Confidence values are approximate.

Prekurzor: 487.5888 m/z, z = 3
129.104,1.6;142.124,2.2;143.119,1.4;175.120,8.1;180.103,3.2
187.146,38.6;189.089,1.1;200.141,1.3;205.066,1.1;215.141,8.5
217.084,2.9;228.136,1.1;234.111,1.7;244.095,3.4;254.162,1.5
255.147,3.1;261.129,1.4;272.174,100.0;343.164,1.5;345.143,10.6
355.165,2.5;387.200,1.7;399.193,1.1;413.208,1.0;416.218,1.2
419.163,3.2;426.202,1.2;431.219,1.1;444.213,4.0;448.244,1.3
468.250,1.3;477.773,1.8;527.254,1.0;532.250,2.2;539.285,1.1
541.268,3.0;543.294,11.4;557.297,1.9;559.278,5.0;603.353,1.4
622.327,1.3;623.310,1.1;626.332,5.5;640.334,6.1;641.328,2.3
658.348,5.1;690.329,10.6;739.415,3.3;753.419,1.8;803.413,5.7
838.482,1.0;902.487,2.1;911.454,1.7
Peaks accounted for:
* 175.120 = y_1
* 187.146 = a_2
* 189.089 = int(TD-CO)
* 200.141 = int(QV-CO)
* 205.066 = int(M[+15.9949]G)
* 215.141 = b_2
* 217.084 = int(TD)
* 228.136 = int(QV)
* 244.095 = int(DQ)
* 254.162 = y_2-H2O
* 255.147 = y_2-NH3
* 261.129 = int(LM[+15.9949])
* 272.174 = y_2
* 343.164 = int(DQV)
* 345.143 = int(TDQ)
* 387.200 = y_3
* 413.208 = b_4-H2O
* 419.163 = int(M[+15.9949]GVD)
* 431.219 = b_4
* 444.213 = int(TDQV)
* 541.268 = b_5-H2O
* 543.294 = y_5
* 559.278 = b_5
* 626.332 = y_6-CH4SO
* 640.334 = b_6-H2O
* 658.348 = b_6
* 690.329 = y_6
* 739.415 = y_7-CH4SO
* 753.419 = b_7-H2O
* 803.413 = y_7
* 838.482 = y_8-CH4SO
* 902.487 = y_8
Top candidate: TITDQVLM[+15.9949]GVDPR (almost certain)
PTMs: oxidation on M8; Chemical formula: C61H105N17O22S; Precursor error: +7.2 ppm; Share of listed intensity explained: 88%; Backbone bonds with an ion: 9 of 12; Protein's organism: Homo sapiens; Measured neutral mass: 1459.745 Da; Stretches of unproven order: T1-I2, T3-D4, G9-V10

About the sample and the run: Sample from Homo sapiens. The proteins were cleaved with trypsin. The data were collected using HCD fragmentation.